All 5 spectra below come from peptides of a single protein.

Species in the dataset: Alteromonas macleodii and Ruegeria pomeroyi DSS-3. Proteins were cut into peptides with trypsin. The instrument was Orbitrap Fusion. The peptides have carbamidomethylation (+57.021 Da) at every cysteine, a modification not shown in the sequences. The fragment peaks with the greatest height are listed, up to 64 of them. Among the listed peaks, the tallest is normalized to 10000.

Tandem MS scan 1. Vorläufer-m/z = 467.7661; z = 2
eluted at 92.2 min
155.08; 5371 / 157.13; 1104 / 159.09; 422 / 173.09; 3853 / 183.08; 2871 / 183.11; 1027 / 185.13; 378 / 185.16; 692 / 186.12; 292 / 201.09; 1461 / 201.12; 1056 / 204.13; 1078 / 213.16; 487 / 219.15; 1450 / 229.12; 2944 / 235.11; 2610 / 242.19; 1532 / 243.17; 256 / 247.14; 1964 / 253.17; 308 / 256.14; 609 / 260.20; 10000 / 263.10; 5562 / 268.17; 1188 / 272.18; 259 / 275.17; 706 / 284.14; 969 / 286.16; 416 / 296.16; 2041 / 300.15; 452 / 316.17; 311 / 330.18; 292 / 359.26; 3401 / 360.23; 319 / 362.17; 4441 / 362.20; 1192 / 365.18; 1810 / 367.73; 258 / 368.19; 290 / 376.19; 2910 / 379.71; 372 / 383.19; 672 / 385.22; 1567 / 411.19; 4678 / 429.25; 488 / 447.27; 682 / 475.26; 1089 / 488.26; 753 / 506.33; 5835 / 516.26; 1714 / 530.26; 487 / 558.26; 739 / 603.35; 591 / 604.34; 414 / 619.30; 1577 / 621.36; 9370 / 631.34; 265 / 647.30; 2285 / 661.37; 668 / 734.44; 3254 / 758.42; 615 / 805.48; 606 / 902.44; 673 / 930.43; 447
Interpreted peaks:
| m/z | ion |
|---|---|
| 260.20 | y_2 |
| 621.36 | y_5 |
| 506.33 | y_4 |
| 263.10 | int(DF) |
| 411.19 | b_4-H2O |
| 362.17 | int(DFV) |
| 173.09 | a_2 |
| 359.26 | y_3 |
| 734.44 | y_6 |
| 229.12 | int(LD) |
| 376.19 | int(LDF) |
| 183.08 | b_2-H2O |
| 235.11 | int(DF-CO) |
| 296.16 | b_3-H2O |
| 247.14 | int(FV) |
| 242.19 | y_2-H2O |
| 201.09 | b_2 |
| 219.15 | int(FV-CO) |
| 157.13 | int(AL-CO) |
| 475.26 | int(LDFV) |
| 201.12 | int(LD-CO) |
| 558.26 | b_5-H2O |
| 185.16 | int(VL-CO) |
| 805.48 | y_7 |
| 603.35 | y_5-H2O |
| 213.16 | int(VL) |
| 300.15 | int(ALD) |
| 185.13 | int(AL) |
| 360.23 | int(FVL) |
| 367.73 | y_6 2+ |
| 243.17 | y_2-NH3 |
Assignment: EALDFVLK
Confidence: 0.99
Next best: none in contention

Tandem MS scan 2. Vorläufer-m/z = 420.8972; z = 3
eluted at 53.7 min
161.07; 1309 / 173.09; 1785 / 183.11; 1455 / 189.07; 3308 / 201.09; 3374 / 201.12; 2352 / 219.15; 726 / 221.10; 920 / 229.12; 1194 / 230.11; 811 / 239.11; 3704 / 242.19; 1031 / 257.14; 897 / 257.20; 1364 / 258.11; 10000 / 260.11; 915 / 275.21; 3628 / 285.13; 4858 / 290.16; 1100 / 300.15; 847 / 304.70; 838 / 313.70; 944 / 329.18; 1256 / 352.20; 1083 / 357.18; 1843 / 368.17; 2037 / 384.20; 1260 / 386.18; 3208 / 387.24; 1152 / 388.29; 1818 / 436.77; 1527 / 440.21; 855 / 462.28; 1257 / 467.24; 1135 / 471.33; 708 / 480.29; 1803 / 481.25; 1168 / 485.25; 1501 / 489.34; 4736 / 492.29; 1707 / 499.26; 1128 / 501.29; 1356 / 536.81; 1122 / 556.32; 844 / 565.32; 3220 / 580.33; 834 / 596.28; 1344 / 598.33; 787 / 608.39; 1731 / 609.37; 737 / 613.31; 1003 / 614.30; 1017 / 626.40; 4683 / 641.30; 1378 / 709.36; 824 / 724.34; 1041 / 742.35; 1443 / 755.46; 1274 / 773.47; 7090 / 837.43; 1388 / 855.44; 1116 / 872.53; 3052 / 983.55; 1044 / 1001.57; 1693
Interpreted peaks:
| m/z | ion |
|---|---|
| 258.11 | int(GAE) |
| 773.47 | y_6 |
| 285.13 | int(FH) |
| 489.34 | y_4 |
| 626.40 | y_5 |
| 239.11 | int(HT) |
| 275.21 | y_2 |
| 201.09 | int(AE) |
| 189.07 | b_2 |
| 565.32 | y_10 2+ |
| 386.18 | int(FHT) |
| 872.53 | y_7 |
| 201.12 | int(EV-CO) |
| 368.17 | int(FHT-H2O) |
| 357.18 | int(GAEV) |
| 388.29 | y_3 |
| 480.29 | int(HTLK) |
| 173.09 | int(AE-CO) |
| 608.39 | y_5-H2O |
| 492.29 | y_8-H2O 2+ |
| 1001.57 | y_8 |
| 436.77 | y_7 2+ |
| 485.25 | int(VFHT) |
| 257.20 | y_2-H2O |
| 501.29 | y_8 2+ |
| 161.07 | a_2 |
| 755.46 | y_6-H2O |
| 384.20 | int(VFH) |
| 229.12 | int(EV) |
| 387.24 | y_6 2+ |
| 499.26 | int(FHTL) |
| 536.81 | y_9 2+ |
| 352.20 | int(HTL) |
| 242.19 | int(LK) |
| 313.70 | y_5 2+ |
| 221.10 | int(HT-H2O) |
| 260.11 | b_3 |
| 257.14 | int(FH-CO) |
| 300.15 | int(AEV) |
| 556.32 | y_10-H2O 2+ |
| 304.70 | y_5-H2O 2+ |
| 609.37 | y_5-NH3 |
| 471.33 | y_4-H2O |
Assignment: MGAEVFHTLKK
Confidence: 0.99
Next best: none in contention

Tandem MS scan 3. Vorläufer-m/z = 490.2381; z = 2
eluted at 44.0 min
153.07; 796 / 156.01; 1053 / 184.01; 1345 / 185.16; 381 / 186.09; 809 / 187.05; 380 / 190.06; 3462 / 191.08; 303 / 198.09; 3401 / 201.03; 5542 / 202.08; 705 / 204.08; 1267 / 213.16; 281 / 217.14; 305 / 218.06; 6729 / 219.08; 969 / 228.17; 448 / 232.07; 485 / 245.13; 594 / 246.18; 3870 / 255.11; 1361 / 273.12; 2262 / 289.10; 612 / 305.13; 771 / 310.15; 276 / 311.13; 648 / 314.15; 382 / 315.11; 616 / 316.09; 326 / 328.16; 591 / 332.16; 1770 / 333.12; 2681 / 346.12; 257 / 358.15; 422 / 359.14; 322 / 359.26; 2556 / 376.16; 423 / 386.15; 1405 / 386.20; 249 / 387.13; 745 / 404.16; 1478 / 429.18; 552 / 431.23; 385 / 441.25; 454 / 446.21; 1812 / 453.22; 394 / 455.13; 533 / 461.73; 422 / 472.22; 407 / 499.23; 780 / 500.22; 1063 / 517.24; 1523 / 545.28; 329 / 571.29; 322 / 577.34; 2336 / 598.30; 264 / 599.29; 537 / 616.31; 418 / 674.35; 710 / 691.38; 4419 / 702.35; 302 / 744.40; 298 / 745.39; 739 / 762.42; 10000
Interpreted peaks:
| m/z | ion |
|---|---|
| 762.42 | y_7 |
| 218.06 | b_2 |
| 691.38 | y_6 |
| 246.18 | y_2 |
| 190.06 | a_2 |
| 333.12 | int(NSM) |
| 359.26 | y_3 |
| 577.34 | y_5 |
| 273.12 | int(ANS) |
| 446.21 | int(NSML) |
| 332.16 | int(SML) |
| 404.16 | int(ANSM) |
| 255.11 | int(ANS-H2O) |
| 204.08 | int(CA-CO) |
| 219.08 | int(SM) |
| 186.09 | int(AN) |
| 745.39 | y_7-NH3 |
| 674.35 | y_6-NH3 |
| 202.08 | int(NS) |
| 315.11 | int(NSM-H2O) |
| 289.10 | b_3 |
| 245.13 | int(ML) |
| 232.07 | int(CA) |
| 228.17 | y_2-H2O |
| 461.73 | y_8 2+ |
| 453.22 | y_8-NH3 2+ |
| 431.23 | int(SMLV) |
| 314.15 | int(SML-H2O) |
| 185.16 | int(LV-CO) |
| 217.14 | int(ML-CO) |
| 191.08 | int(SM-CO) |
| 744.40 | y_7-H2O |
| 213.16 | int(LV) |
| 346.12 | int(CAN) |
Assignment: GCANSMLVK
Confidence: 0.99
Next best: none in contention

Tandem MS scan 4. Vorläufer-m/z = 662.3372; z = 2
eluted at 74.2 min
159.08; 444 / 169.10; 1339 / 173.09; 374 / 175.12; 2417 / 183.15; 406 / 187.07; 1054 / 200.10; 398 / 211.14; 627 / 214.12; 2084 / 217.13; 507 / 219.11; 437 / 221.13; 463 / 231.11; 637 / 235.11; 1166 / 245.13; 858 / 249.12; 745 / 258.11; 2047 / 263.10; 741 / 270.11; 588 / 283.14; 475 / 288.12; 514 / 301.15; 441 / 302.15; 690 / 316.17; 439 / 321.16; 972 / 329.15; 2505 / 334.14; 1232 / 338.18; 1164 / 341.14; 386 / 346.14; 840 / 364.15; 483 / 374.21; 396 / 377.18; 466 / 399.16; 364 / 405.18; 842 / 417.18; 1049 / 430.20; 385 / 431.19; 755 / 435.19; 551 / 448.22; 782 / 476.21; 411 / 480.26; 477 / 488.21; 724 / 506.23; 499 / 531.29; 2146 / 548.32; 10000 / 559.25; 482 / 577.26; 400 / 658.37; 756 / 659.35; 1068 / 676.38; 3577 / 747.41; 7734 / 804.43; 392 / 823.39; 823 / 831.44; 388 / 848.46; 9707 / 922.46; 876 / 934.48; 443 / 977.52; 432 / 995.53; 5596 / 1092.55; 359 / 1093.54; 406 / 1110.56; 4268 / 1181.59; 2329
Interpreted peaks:
| m/z | ion |
|---|---|
| 548.32 | y_4 |
| 848.46 | y_7 |
| 747.41 | y_6 |
| 995.53 | y_8 |
| 1110.56 | y_9 |
| 676.38 | y_5 |
| 329.15 | b_4 |
| 175.12 | y_1 |
| 1181.59 | y_10 |
| 531.29 | y_4-NH3 |
| 214.12 | b_3 |
| 258.11 | int(AAD) |
| 334.14 | int(ADF) |
| 235.11 | int(DF-CO) |
| 338.18 | y_2 |
| 659.35 | y_5-NH3 |
| 187.07 | int(AD) |
| 321.16 | y_2-NH3 |
| 405.18 | int(AADF) |
| 346.14 | int(DFT-H2O) |
| 448.22 | a_5 |
| 249.12 | int(FT) |
| 263.10 | int(DF) |
| 231.11 | int(FT-H2O) |
| 211.14 | int(PL) |
| 435.19 | int(ADFT) |
| 364.15 | int(DFT) |
| 559.25 | b_6-H2O |
| 221.13 | int(FT-CO) |
| 159.08 | int(AD-CO) |
| 301.15 | a_4 |
| 977.52 | y_8-H2O |
| 476.21 | b_5 |
| 183.15 | int(PL-CO) |
| 1093.54 | y_9-H2O iso1 |
| 577.26 | b_6 |
| 200.10 | int(AQ) |
| 374.21 | y_6 2+ |
| 831.44 | y_7-NH3 |
| 173.09 | int(TA) |
| 1092.55 | y_9-H2O |
Assignment: AAADFTAQPLYR
Confidence: 0.99
Next best: none in contention

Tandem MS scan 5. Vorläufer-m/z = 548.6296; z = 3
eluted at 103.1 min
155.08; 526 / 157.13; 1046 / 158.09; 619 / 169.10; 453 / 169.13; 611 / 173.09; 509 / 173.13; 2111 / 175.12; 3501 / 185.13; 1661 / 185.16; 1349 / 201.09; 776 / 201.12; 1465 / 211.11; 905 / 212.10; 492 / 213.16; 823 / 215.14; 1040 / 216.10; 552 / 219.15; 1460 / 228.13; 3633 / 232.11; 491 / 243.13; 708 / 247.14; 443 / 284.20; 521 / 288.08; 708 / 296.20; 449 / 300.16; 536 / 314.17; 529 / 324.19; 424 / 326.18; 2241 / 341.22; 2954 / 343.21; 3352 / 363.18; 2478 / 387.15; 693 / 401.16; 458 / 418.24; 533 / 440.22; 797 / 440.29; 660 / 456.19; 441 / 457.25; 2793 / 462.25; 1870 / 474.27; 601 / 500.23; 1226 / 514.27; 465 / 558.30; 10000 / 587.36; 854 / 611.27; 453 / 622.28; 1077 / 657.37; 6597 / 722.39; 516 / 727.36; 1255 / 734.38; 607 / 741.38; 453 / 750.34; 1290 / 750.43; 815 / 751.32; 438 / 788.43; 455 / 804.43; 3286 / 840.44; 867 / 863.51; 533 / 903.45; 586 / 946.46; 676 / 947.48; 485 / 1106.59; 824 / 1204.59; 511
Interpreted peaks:
| m/z | ion |
|---|---|
| 558.30 | y_5 |
| 657.37 | y_6 |
| 228.13 | b_2 |
| 175.12 | y_1 |
| 343.21 | y_3 |
| 804.43 | y_7 |
| 341.22 | b_3 |
| 457.25 | y_4 |
| 326.18 | y_3-NH3 |
| 173.13 | int(VT-CO) |
| 201.12 | int(VT) |
| 219.15 | int(FV-CO) |
| 185.16 | int(LV-CO) |
| 727.36 | b_7 |
| 211.11 | b_2-NH3 |
| 840.44 | b_8 |
| 213.16 | int(LV) |
| 440.22 | y_4-NH3 |
| 288.08 | int(GDD) |
| 387.15 | int(VGDD) |
| 440.29 | b_4 |
| 158.09 | y_1-NH3 |
| 216.10 | int(TN) |
| 1204.59 | y_11 |
| 212.10 | int(NP) |
| 401.16 | int(GDDL) |
| 169.10 | int(PA) |
| 247.14 | int(FV) |
| 324.19 | b_3-NH3 |
Assignment: VQLVGDDLFVTNPAR
Confidence: 0.99
Next best: none in contention

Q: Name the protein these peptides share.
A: Enolase (eno, Q5LQL4, Ruegeria pomeroyi).

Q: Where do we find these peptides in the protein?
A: AAADFTAQPLYR (121-132), MGAEVFHTLKK (181-191), EALDFVLK (217-224), VQLVGDDLFVTNPAR (307-321), GCANSMLVK (329-337).

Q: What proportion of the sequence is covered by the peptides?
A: 55 of 425 residues, which is 13%.